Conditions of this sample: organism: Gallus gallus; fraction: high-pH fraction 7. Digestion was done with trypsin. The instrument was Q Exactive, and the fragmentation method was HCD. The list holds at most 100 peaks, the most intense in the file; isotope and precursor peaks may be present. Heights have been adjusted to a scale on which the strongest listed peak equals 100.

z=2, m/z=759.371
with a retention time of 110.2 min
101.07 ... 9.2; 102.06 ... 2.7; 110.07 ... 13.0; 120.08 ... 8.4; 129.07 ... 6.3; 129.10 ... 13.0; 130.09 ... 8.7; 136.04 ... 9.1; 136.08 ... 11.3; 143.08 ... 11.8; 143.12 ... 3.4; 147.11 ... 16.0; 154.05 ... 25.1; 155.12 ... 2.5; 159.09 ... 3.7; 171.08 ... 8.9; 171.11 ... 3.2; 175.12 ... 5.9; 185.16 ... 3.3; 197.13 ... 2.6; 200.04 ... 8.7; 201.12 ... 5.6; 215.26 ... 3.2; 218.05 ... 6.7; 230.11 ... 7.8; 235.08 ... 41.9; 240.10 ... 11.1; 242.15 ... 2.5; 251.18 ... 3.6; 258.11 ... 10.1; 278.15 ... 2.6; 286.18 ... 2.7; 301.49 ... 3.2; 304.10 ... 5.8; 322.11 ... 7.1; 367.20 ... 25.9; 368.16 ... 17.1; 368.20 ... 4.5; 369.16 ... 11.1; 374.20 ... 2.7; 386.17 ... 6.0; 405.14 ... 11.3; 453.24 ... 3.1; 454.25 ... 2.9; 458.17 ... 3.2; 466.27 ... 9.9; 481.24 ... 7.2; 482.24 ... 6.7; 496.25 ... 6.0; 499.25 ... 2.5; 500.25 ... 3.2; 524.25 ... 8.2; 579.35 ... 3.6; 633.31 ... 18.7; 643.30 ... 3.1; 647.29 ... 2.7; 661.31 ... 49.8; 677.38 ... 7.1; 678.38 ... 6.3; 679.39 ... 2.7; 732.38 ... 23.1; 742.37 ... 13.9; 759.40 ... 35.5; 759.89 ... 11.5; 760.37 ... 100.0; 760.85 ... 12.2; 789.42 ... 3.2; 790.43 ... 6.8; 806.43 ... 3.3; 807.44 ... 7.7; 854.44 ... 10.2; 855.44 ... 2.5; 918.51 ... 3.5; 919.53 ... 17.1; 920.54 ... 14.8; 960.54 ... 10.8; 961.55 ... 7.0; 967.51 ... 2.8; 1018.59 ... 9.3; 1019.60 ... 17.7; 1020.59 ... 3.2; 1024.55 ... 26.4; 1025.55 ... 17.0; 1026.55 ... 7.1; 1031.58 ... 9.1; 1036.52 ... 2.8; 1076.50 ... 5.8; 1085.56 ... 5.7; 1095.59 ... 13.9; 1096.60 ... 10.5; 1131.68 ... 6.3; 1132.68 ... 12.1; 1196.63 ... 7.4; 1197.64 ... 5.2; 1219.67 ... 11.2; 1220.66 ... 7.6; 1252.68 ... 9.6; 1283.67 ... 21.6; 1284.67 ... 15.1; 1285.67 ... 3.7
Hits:
  SM[+15.9949]STAGLM[+15.9949]QLVGYK (0.99)
Matched intensity: 35%; Backbone bonds with an ion: 9 of 13; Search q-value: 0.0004; From protein: Citrate synthase (CS, A0A8V1A0Y3); Location: 455-468; Species: Gallus gallus
Interpreted peaks: 101.07 is imm(Q) | 129.10 is y1-H2O | 130.09 is y1-NH3 | 136.08 is imm(Y) | 147.11 is y1 | 171.08 is b2-CH4SO | 230.11 is internal-TAG | 235.08 is b2 | 242.15 is internal-AGL | 258.11 is b3-CH4SO | 304.10 is b3-H2O | 322.11 is b3 | 367.20 is y3 | 368.20 is y3 isotope | 405.14 is b4-H2O | 466.27 is y4 | 579.35 is y5 | 854.44 is y7 | 855.44 is y7 isotope | 1024.55 is y9 | 1025.55 is y9 isotope | 1026.55 is y9 2nd isotope | 1031.58 is y10-CH4SO | 1095.59 is y10 | 1096.60 is y10 isotope | 1196.63 is y11 | 1197.64 is y11 isotope | 1219.67 is y12-CH4SO | 1283.67 is y12 | 1284.67 is y12 isotope | 1285.67 is y12 2nd isotope